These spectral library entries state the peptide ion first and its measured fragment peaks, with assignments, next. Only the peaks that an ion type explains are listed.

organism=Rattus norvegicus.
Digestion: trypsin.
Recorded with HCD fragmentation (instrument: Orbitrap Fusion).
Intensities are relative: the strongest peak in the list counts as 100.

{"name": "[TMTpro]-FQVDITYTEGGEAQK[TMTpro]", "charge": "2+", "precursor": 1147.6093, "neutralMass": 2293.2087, "peak_list": [[1644.80,5,"b12"],[1387.70,12,"y10"],[1286.65,14,"y9"],[1272.68,5,"b8"],[1171.63,7,"b7"],[1153.62,10,"b7-H2O"],[1123.59,18,"y8"],[1022.55,13,"y7"],[1008.57,17,"b6"],[990.55,9,"b6-H2O"],[907.52,29,"b5"],[893.50,29,"y6"],[879.53,9,"a5"],[836.48,8,"y5"],[794.44,100,"b4"],[779.46,5,"y4"],[679.41,33,"b3"],[650.41,26,"y3"],[580.34,59,"b2"],[579.38,25,"y2"],[552.35,7,"a2"],[452.28,61,"b1"],[451.32,73,"y1"],[424.29,15,"a1"],[305.21,44,"whole tag"]]}
Conf.: very strong

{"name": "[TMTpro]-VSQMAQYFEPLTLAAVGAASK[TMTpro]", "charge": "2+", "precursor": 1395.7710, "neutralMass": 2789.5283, "peak_list": [[1402.85,20,"y12"],[1388.68,46,"b9"],[1259.64,28,"b8"],[1112.57,31,"b7"],[1091.67,11,"y9"],[978.59,29,"y8"],[949.51,84,"b6"],[907.55,29,"y7"],[836.52,34,"y6"],[821.45,59,"b5"],[750.41,90,"b4"],[737.45,100,"y5"],[722.42,11,"a4"],[680.43,18,"y4"],[619.37,72,"b3"],[609.39,53,"y3"],[601.36,21,"b3-H2O"],[591.38,19,"a3"],[538.35,74,"y2"],[496.31,10,"internal PLTLA"],[491.31,45,"b2"],[487.25,10,"internal FEPL"],[451.32,53,"y1"],[404.28,94,"b1"],[376.29,42,"a1"],[305.21,25,"whole tag"],[136.08,8,"imm Y"]]}
Conf.: very strong

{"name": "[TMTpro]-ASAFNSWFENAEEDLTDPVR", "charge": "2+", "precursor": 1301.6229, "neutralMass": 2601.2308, "peak_list": [[1535.70,3,"y13 isotope"],[1534.70,2,"y13"],[1387.63,1,"y12"],[1344.65,1,"b9"],[1259.59,3,"y11 isotope"],[1258.59,2,"y11"],[1215.61,1,"b8"],[1145.55,1,"y10 isotope"],[1144.55,1,"y10"],[1073.50,1,"y9"],[1068.54,2,"b7"],[1050.54,1,"b7-H2O"],[1040.55,3,"a7"],[944.47,1,"y8"],[882.46,6,"b6"],[864.45,2,"b6-H2O"],[854.47,1,"a6"],[815.42,2,"y7"],[795.43,9,"b5"],[767.43,1,"a5"],[700.40,17,"y6"],[681.39,8,"b4"],[653.39,4,"a4"],[587.31,1,"y5"],[534.32,15,"b3"],[516.31,3,"b3-H2O"],[506.33,5,"a3"],[486.27,2,"y4"],[469.24,2,"y4-NH3"],[468.26,1,"y4-H2O"],[463.28,14,"b2"],[445.27,1,"b2-H2O"],[391.16,1,"internal FEN"],[376.25,18,"b1"],[371.24,100,"y3"],[354.21,11,"y3-NH3"],[353.23,5,"y3-H2O"],[348.26,8,"a1"],[305.21,6,"whole tag"],[257.16,2,"y2-NH3"],[197.13,4,"internal PV"],[175.12,19,"y1"],[169.13,5,"internal PV-CO"],[159.09,2,"imm W"],[158.09,1,"y1-NH3"],[120.08,1,"imm F"]]}
Conf.: very strong

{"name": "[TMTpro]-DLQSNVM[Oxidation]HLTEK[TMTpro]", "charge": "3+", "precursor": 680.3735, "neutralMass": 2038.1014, "peak_list": [[1108.56,26,"b7"],[1044.56,39,"b7-CH4SO"],[1014.59,11,"y6-CH4SO"],[961.53,47,"b6"],[933.53,21,"a6"],[931.55,28,"y5"],[862.46,76,"b5"],[844.45,10,"b5-H2O"],[794.49,53,"y4"],[748.42,22,"b4"],[730.41,9,"b4-H2O"],[661.38,47,"b3"],[659.38,18,"prec-CH4SO^3+ isotope"],[659.04,13,"prec-CH4SO^3+"],[623.31,16,"b8^2+"],[580.36,45,"y2"],[562.35,9,"y2-H2O"],[533.33,32,"b2"],[466.28,18,"y5^2+"],[451.32,100,"y1"],[420.24,62,"b1"],[352.20,12,"internal HLT"],[305.21,37,"whole tag"],[285.10,9,"internal M[Oxidation]H"],[257.11,9,"internal M[Oxidation]H-CO"],[251.15,19,"internal HL"],[223.16,14,"internal HL-CO"],[202.08,10,"internal SN"]]}
Conf.: very strong

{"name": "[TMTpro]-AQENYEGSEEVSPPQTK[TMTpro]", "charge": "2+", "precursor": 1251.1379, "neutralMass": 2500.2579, "peak_list": [[1627.74,7,"b12"],[1609.73,5,"b12-H2O"],[1540.70,5,"b11"],[1441.64,6,"b10"],[1312.59,6,"b9"],[1039.50,9,"b6"],[961.56,22,"y6"],[910.46,12,"b5"],[882.46,4,"a5"],[874.53,100,"y5"],[856.52,5,"y5-H2O"],[777.48,28,"y4"],[747.39,21,"b4"],[719.40,5,"a4"],[680.43,9,"y3"],[663.40,5,"y3-NH3"],[633.35,16,"b3"],[605.36,8,"a3"],[552.37,26,"y2"],[504.31,15,"b2"],[451.32,27,"y1"],[424.22,6,"internal PPQT"],[376.25,20,"b1"],[348.26,9,"a1"],[323.17,5,"internal PPQ"],[305.21,19,"whole tag"]]}
Conf.: very strong